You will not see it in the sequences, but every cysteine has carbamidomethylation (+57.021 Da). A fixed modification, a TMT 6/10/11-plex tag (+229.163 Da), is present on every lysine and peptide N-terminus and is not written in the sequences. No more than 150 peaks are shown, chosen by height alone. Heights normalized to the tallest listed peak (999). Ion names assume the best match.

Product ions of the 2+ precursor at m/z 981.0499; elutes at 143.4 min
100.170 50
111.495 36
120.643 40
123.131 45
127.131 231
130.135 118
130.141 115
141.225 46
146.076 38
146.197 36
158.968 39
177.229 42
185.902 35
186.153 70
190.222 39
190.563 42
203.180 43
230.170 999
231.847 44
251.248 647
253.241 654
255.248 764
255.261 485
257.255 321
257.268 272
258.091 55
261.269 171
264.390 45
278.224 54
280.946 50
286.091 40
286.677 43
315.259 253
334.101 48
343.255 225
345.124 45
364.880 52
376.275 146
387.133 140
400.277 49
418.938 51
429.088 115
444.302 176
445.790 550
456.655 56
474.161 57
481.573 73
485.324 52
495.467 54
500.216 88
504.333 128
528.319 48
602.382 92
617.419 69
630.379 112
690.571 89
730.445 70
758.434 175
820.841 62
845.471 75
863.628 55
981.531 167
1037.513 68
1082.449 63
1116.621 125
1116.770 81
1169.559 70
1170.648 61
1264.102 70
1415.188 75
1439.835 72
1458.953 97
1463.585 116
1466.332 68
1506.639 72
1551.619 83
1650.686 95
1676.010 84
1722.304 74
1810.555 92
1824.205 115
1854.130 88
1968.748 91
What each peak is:
ion	m/z
y1	376.275
y2	504.333
y3	617.419
y7	1116.621
b1	343.255
b2	444.302
b3	630.379
b4	758.434
b5	845.471
a1	315.259
a3	602.382
a4	730.445
intact tag	230.170
reporter	127.131
reporter	130.135
reporter	130.141
Sequence: ITWQSPCEILQK
Reliability: 99%
Modified residues: only the fixed ones
Theoretical neutral mass: 1960.0858 Da
Explained intensity: 29%
Taxon: Cyprinodon variegatus
Precursor neutral mass: 1960.085 Da
Order taken from the database: P6-I9

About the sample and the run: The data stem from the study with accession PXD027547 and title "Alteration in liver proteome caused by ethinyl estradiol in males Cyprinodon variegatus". The sample material stems from Cyprinodon variegatus. Sample details: run type: fraction series; material: liver; sex: male; TMT mix: 5 ethinyl estradiol 100 ng/L pools and 5 solvent control (DMSO) pools; time: 7 days exposure. Proteins were proteolysed with trypsin. MS instrument: LTQ Orbitrap Elite.